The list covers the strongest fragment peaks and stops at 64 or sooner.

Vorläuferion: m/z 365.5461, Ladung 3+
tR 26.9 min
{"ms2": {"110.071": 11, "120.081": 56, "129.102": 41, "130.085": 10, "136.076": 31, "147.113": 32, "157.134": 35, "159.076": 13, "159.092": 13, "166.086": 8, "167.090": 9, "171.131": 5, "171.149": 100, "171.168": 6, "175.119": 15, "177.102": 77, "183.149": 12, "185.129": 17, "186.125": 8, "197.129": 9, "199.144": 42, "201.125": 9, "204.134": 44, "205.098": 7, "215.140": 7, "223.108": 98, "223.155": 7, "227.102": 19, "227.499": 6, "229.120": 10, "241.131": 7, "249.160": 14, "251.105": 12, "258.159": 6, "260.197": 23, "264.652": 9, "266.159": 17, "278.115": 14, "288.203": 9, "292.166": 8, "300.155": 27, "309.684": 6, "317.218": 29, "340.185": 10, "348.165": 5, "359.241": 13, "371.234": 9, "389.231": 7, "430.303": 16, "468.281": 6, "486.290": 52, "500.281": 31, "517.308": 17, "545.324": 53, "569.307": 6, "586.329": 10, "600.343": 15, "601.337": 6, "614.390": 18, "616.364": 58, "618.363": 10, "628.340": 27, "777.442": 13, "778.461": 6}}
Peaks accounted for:
147.113: y_1
260.197: y_2
486.290: y_4
614.390: y_5
777.442: y_6
389.231: y_6^2
205.098: b_2
129.102: y_1-H2O
130.085: y_1-NH3
371.234: y_3-H2O
468.281: y_4-H2O
177.102: a_2
120.081: imm(F)
136.076: imm(Y)
Putative peptide: GFIYKPELK
Chance of being right: 99%
Modified residues: none
Chemical formula: C54H83N11O13
Calculated mass: 1093.6172 Da
Precursor mass error: -0.6 ppm
Matched intensity: 29%
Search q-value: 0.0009
From protein: Fibrillin-1 (FBN1, P98133)
Organism: Bos taurus
Residues the ladder does not order: G1-F2, P6-E7

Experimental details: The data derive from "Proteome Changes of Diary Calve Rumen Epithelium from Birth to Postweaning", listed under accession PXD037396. Organism: Bos taurus. The study follows how the rumen epithelium of dairy calves changes in protein make-up from birth to after weaning. Male Holstein calves were sampled at day 0, 30, 60 and 90 of age, five per age. Their rumen epithelium was profiled by label-free shotgun proteomics. Recorded for this sample: strain: Holstein; material: rumen epithelium. Proteins were subjected to digestion with trypsin. Instrument used: Q Exactive HF. Fragmentation used: HCD.